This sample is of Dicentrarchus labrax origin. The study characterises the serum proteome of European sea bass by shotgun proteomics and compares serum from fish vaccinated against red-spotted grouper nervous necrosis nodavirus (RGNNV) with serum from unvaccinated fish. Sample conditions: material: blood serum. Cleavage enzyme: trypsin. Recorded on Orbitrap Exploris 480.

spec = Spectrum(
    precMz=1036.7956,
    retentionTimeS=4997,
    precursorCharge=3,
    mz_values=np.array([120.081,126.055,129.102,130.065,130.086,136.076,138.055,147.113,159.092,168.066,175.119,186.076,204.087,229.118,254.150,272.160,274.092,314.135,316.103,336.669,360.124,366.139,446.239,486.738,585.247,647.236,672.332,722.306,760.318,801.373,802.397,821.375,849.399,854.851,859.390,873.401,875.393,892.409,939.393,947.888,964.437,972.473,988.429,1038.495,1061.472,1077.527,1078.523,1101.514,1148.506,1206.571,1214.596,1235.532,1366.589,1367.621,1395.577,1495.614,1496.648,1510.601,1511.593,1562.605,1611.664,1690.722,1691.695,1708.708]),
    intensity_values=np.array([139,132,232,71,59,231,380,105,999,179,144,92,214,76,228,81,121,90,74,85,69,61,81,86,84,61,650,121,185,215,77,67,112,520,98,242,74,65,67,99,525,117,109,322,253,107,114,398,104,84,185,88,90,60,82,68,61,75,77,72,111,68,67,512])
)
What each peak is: y1 = 147.113 | y6 = 849.399 | y7 = 964.437 | y8 = 1061.472 | y9 = 1148.506 | y10 = 1235.532 | y11 = 1395.577 | y12 = 1510.601 | y13 = 1611.664 | y14 = 1708.708 | y14^2 = 854.851 | y15^2 = 947.888 | b7 = 760.318 | b8 = 873.401 | b9 = 972.473 | b10 = 1101.514 | b11 = 1214.596 | y1-H2O = 129.102 | y1-NH3 = 130.086 | y5-NH3 = 672.332 | y5-NH3^2 = 336.669 | y14-NH3 = 1691.695 | y15-NH3^2 = 939.393 | internal VE = 229.118 | internal PTD = 314.135 | internal PM[+15.9949]D = 360.124 | internal PM[+15.9949]DSEA = 647.236 | immonium Y = 136.076 | immonium W = 159.092 | y12 isotope = 1511.593
Leading candidate: LPM[+15.9949]DSEALVELWPTDC[+57.0215]SSPDC[+57.0215]HEYIK
Reliability: 99%
Formula: C134H202N32O47S3
Monoisotopic mass: 3107.3562 Da
Error: +2.8 ppm
Cleavages seen: 15 of 25
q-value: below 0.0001
Measured neutral mass: 3107.365 Da
Order not fixed by the main ion series: L1-A7, C21-I25